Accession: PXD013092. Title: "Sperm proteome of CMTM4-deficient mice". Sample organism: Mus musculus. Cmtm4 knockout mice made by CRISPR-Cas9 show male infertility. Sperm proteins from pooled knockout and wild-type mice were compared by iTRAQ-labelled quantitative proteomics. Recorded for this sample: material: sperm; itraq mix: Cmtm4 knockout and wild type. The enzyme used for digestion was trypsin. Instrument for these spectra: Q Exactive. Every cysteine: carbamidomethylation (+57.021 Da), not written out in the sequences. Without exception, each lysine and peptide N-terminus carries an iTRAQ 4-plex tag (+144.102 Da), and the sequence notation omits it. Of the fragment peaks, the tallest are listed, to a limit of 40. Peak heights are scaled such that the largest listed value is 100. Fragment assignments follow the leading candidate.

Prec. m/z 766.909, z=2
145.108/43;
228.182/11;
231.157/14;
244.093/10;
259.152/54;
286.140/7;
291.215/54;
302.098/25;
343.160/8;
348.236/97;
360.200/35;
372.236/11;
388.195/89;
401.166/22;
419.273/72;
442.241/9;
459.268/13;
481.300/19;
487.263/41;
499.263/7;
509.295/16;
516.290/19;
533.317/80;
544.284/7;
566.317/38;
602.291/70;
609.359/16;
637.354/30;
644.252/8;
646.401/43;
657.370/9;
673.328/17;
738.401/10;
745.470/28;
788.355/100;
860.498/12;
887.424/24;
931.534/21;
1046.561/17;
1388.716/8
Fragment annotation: 788.36 is b6 | 348.24 is y2 | 388.20 is b2 | 533.32 is y4 | 419.27 is y3 | 602.29 is b4 | 291.22 is y1 | 259.15 is b1 | 145.11 is cleaved tag | 646.40 is y5 | 487.26 is b3 | 360.20 is a2 | 745.47 is y6 | 302.10 is internal DAD | 887.42 is b7 | 401.17 is internal VDAD | 931.53 is y8 | 516.29 is y4-NH3 | 673.33 is b5 | 1046.56 is y9 | 231.16 is a1 | 459.27 is a3 | 860.50 is y7 | 286.14 is internal VDA
Match: NEVDADVINAGK (confident)
Molecular formula: C59[13C]6H109N17[15N]2O23
Theoretical neutral mass: 1531.8086 Da
Share of listed intensity explained: 82%
Bonds covered: 11 of 11
Neutral mass: 1531.803 Da